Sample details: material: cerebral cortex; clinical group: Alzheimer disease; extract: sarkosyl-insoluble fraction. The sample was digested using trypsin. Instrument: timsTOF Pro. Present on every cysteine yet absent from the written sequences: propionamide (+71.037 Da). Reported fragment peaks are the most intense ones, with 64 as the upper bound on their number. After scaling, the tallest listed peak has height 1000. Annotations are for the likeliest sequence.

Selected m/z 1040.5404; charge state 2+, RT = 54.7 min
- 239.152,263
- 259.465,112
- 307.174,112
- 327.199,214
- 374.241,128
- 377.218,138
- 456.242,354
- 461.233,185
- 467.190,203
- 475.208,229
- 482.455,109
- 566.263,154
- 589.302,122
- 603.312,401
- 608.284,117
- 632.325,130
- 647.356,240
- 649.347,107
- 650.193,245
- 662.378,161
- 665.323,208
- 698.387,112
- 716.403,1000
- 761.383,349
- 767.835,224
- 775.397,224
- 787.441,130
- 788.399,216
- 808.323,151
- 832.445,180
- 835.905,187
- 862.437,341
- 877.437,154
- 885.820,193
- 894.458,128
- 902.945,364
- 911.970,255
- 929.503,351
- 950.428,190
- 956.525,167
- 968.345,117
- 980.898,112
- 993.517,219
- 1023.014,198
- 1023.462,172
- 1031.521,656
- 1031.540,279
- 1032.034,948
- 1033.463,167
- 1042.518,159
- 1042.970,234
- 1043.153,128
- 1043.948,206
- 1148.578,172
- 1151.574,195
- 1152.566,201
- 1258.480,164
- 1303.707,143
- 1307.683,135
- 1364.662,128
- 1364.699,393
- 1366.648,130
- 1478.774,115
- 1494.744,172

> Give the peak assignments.
374.24 [y3], 647.36 [y5], 775.40 [y6], 862.44 [y7], 1151.57 [y10], 1307.68 [y12], 1364.66 [y13], 877.44 [y16²⁺], 327.20 [b3], 456.24 [b4], 603.31 [b5], 716.40 [b6], 929.50 [b9], 698.39 [b6-H2O], 894.46 [b17-H2O²⁺], 1031.54 [precursor-H2O²⁺], 1032.03 [precursor-NH3²⁺]

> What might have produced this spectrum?
KPTEFIGGVTSTSQSWVQK - high

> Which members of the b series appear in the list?
b3, b4, b5, b6 and b9.